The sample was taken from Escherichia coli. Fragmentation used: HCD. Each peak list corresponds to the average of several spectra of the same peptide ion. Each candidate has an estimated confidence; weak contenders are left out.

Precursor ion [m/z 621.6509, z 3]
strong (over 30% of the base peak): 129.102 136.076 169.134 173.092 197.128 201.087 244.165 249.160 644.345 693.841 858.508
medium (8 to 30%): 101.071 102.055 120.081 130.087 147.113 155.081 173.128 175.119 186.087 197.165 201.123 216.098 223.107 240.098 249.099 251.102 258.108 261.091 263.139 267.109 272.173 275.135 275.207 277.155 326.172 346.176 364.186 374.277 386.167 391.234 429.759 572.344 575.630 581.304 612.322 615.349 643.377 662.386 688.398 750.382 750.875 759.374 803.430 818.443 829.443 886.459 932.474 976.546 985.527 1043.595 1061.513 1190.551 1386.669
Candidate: ISYLPVEEEDAQDVKK
Estimated confidence: confident, 99%
Mods: none
Formula: C82H131N19O30
Intensity explained: 40%
Bonds covered: 11 of 15
Protein: Uncharacterized oxidoreductase YghA (yghA, P0AG84)
Position in protein: 78-93
Ions assigned:
- immonium Q, 101.071
- immonium E, 102.055
- y1-H2O, 129.102
- y1-NH3, 130.087
- immonium Y, 136.076
- y1, 147.113
- a2, 173.128
- b2, 201.123
- y2, 275.207
- int(PVE), 326.172
- b3-H2O, 346.176
- b3, 364.186
- y3, 374.277
- y6, 688.398
- y12++, 693.841
- y13++, 750.382
- y13++ isotope, 750.875
- y7, 803.430
- y8, 932.474
- y9, 1061.513
- y10, 1190.551
- y12, 1386.669